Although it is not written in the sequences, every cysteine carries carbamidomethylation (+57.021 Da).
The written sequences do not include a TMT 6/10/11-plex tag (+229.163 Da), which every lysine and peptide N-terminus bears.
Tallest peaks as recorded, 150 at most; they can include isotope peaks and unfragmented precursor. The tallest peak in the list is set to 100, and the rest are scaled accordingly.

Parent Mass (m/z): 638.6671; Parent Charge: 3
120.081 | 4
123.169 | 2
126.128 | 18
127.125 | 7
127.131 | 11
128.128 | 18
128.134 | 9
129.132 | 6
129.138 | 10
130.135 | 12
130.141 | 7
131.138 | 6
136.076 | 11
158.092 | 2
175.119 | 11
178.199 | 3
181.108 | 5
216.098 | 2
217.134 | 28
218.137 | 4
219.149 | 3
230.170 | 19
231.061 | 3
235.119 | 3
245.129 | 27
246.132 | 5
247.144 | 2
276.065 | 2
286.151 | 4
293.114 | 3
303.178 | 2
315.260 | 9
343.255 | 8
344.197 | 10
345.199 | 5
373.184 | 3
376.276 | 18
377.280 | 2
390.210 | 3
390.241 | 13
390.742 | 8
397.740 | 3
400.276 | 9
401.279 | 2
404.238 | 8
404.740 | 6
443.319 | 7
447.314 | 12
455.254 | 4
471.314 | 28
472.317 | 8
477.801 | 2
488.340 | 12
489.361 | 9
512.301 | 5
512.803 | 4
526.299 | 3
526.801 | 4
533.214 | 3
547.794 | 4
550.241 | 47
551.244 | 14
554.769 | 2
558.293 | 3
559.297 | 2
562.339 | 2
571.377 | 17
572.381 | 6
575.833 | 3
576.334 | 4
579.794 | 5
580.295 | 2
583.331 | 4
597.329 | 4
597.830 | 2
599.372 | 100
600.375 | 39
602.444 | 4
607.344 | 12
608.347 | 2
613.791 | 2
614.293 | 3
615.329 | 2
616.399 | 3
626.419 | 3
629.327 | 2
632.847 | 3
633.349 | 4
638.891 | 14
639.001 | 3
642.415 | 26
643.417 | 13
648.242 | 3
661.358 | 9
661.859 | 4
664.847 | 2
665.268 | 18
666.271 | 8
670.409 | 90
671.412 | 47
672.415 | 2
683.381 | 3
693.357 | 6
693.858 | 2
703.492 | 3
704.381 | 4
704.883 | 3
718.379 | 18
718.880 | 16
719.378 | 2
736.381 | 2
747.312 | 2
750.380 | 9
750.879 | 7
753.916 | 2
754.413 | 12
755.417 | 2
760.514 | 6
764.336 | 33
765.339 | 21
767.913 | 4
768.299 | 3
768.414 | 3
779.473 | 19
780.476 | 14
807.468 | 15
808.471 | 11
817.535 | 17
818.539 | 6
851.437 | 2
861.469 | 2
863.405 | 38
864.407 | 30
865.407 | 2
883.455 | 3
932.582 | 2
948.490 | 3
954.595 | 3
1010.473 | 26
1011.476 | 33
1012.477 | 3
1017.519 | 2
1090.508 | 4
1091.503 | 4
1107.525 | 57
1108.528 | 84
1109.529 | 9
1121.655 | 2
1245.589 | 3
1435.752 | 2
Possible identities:
1. LGAQAHPFVVDCSQR [very high]
Modifications: only the fixed ones; Elemental formula: C80[13C]4H133N24[15N]O24S; Calculated monoisotopic mass: 1912.9781 Da; Precursor mass error: +0.7 ppm; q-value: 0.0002; Protein match: Estradiol 17-beta-dehydrogenase 11 (Hsd17b11, Q9EQ06); Location: 83-97; Observed mass: 1912.979 Da
Annotated peaks: 599.372 [b4], 670.409 [b5], 1107.525 [y9], 550.241 [y4], 671.412 [b5 13C], 600.375 [b4 13C], 863.405 [y7], 764.336 [y6], 1011.476 [y8 13C], 864.407 [y7 13C], 471.314 [b3], 217.134 [internal-PF-CO], 245.129 [internal-PF], 642.415 [a5], 1010.473 [y8], 765.339 [y6 13C], 230.170 [intact tag], 779.473 [a6], 665.268 [y5], 128.128 [reporter ion], 126.128 [reporter ion], 571.377 [a4], 807.468 [b6], 551.244 [y4 13C], 780.476 [a6 13C], 643.417 [a5 13C], 130.135 [reporter ion], 175.119 [y1], 808.471 [b6 13C], 127.131 [reporter ion], 344.197 [internal-PFV], 129.138 [reporter ion], 128.134 [reporter ion], 400.276 [b2], 315.260 [a1], 666.271 [y5 13C], 404.238 [b6^2], 472.317 [b3 13C], 343.255 [b1], 130.141 [reporter ion], 443.319 [a3], 127.125 [reporter ion], 572.381 [a4 13C], 129.132 [reporter ion], 131.138 [reporter ion], 404.740 [b6^2 13C], 246.132 [internal-PF 13C], 345.199 [internal-PFV 13C], 218.137 [internal-PF-CO 13C], 1091.503 [y9-NH3 13C], 120.081 [immonium F], 1090.508 [y9-NH3], 286.151 [y2-NH3], 576.334 [b9^2 13C], 526.801 [b8^2 13C], 235.119 [internal-HP], 533.214 [y4-NH3], 1012.477 [y8 13C2], 526.299 [b8^2], 558.293 [internal-PFVVD], 390.210 [y3], 648.242 [y5-NH3], 219.149 [internal-FV-CO], 575.833 [b9^2], 373.184 [y3-NH3], 401.279 [b2 13C], 216.098 [internal-SQ], 613.791 [y10-H2O^2], 247.144 [internal-FV], 672.415 [b5 13C2], 303.178 [y2], 865.407 [y7 13C2], 276.065 [internal-DC], 158.092 [y1-NH3], 747.312 [y6-NH3], 559.297 [internal-PFVVD 13C]
Looks chimeric with: IM(ox)RPDDANVAGNVHGGTILK, 4+, precursor 638.86. Ions: 376.276 [y1], 489.361 [y2], 602.444 [y3], 703.492 [y4], 760.514 [y5], 817.535 [y6], 954.595 [y7]

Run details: The origin of the sample is Mus musculus. Sample details: run type: fraction series; material: liver; genotype: Hlcs floxed; time: 24 h fasted; tmt mix: eGFP-injected control and iCre-injected Hlcs liver knockout; fraction: 5. The peptides come from proteins digested with trypsin. The fragmentation method was HCD, and the measurements were made on Orbitrap Fusion Lumos.